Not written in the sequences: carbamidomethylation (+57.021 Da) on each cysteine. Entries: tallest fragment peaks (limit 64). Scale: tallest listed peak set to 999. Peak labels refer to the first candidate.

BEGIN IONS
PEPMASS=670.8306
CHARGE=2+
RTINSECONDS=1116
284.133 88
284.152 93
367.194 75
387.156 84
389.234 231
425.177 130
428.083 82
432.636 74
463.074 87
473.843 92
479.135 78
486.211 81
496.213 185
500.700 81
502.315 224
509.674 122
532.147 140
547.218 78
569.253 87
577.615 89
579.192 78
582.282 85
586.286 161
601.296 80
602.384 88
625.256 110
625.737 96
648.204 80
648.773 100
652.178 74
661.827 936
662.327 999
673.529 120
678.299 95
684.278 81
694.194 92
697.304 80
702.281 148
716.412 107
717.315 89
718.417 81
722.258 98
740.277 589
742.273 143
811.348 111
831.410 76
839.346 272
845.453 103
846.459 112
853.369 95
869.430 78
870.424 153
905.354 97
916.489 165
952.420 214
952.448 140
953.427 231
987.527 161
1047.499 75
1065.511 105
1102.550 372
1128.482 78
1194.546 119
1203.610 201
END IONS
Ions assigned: 389.234 y3 | 502.315 y4 | 716.412 y6 | 845.453 y7 | 916.489 y8 | 987.527 y9 | 1102.550 y10 | 1203.610 y11 | 425.177 b4 | 496.213 b5 | 625.256 b6 | 740.277 b7 | 839.346 b8 | 952.448 b9 | 1065.511 b10 | 1194.546 b11 | 722.258 b7-H2O | 1047.499 b10-H2O | 811.348 a8 | 661.827 parent-H2O²⁺ | 662.327 parent-NH3²⁺ | 846.459 y7 iso1
Best hit: HTDAAEDVLLEK (prob. 99%)
Modified residues: none; Formula: C57H93N15O22; Calculated monoisotopic mass: 1339.6620 Da; Mass error: -11.4 ppm; Bonds covered: 11 of 11; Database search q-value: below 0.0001; Measured neutral mass: 1339.647 Da; Order taken from the database: none

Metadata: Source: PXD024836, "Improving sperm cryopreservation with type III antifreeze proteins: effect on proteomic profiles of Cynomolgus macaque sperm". The study asks how antifreeze protein III (AFP III) protects cynomolgus macaque sperm during cryopreservation. Sperm proteomes of three groups were compared: fresh sperm, sperm frozen-thawed without AFP III, and sperm frozen-thawed with 0.1 µg/ml AFP III. Washed sperm were sonicated in lysis buffer, and protein was quantified by BCA and digested with trypsin. Peptides were separated on a 25 cm C18 column with a nanoElute UHPLC and analysed label-free on a timsTOF Pro in PASEF mode. Conditions of this sample: organism: Macaca fascicularis; material: sperm. Protease used: trypsin. Instrument of acquisition: timsTOF Pro.